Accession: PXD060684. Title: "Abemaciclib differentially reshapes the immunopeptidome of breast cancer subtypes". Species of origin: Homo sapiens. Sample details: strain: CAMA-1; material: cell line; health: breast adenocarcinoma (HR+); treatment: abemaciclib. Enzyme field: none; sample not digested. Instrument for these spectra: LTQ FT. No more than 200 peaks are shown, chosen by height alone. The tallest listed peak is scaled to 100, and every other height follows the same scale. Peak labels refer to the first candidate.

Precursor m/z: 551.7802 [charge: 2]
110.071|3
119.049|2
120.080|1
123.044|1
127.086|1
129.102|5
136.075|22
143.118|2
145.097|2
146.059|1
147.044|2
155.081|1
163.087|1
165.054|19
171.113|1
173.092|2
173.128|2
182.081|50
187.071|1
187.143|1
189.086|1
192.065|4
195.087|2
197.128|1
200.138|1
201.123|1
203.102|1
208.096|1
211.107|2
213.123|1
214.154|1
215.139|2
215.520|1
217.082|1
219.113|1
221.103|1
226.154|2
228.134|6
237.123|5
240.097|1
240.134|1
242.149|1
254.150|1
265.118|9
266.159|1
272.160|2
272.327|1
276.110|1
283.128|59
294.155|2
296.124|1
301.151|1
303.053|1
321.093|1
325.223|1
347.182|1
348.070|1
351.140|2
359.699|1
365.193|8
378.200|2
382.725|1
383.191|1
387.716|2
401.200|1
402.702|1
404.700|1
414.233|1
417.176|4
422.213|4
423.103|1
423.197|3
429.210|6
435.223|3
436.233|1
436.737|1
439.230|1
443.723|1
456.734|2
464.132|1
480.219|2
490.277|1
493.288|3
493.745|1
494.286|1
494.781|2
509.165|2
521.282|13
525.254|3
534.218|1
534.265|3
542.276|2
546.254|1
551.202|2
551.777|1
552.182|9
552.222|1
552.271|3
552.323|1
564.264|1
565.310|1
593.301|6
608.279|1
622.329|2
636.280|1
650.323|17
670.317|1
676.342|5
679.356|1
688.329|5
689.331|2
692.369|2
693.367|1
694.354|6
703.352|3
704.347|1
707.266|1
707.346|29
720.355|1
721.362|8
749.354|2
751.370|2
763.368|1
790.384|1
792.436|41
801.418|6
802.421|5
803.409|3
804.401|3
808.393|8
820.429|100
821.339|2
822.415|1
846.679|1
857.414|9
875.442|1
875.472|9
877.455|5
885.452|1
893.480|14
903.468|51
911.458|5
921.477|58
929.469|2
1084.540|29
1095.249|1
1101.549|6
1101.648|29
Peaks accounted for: {"182.081": "y1 +Y", "283.128": "y2 +T", "228.134": "b2 +VQ", "365.193": "b3 +H", "422.213": "b4 +G", "521.282": "b5 +V", "650.323": "b6 +E", "707.346": "b7 +G", "820.429": "b8 +L", "921.477": "b9 +T", "265.118": "y2-H2O", "378.200": "y3-H2O", "435.223": "y4-H2O", "564.264": "y5-H2O", "720.355": "y7-H2O", "857.414": "y8-H2O", "429.210": "y8-H2O++", "211.107": "b2-NH3", "347.182": "b3-H2O", "803.409": "b8-NH3", "903.468": "b9-H2O", "200.138": "a2", "493.288": "a5", "622.329": "a6", "792.436": "a8", "893.480": "a9", "551.777": "prec++", "143.118": "int(GL-CO)", "171.113": "int(GL)", "187.071": "int(EG)", "187.143": "int(LT-CO)", "195.087": "int(HG)", "197.128": "int(LT-H2O)", "215.139": "int(LT)", "254.150": "int(GLT-H2O)", "272.160": "int(GLT)", "294.155": "int(HGV)", "401.200": "int(EGLT)", "423.197": "int(HGVE)", "110.071": "immonium H", "136.075": "immonium Y", "494.286": "a5 isotope"}
Peptide call: VQHGVEGLTY
Conf.: almost certain
Molecular formula: C49H75N13O16 | Error: +0.3 ppm | Explained intensity: 65% | Bond coverage: 8 of 9 | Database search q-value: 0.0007 | Organism: Homo sapiens | Measured neutral mass: 1101.546 Da | Stretches of unproven order: V1-Q2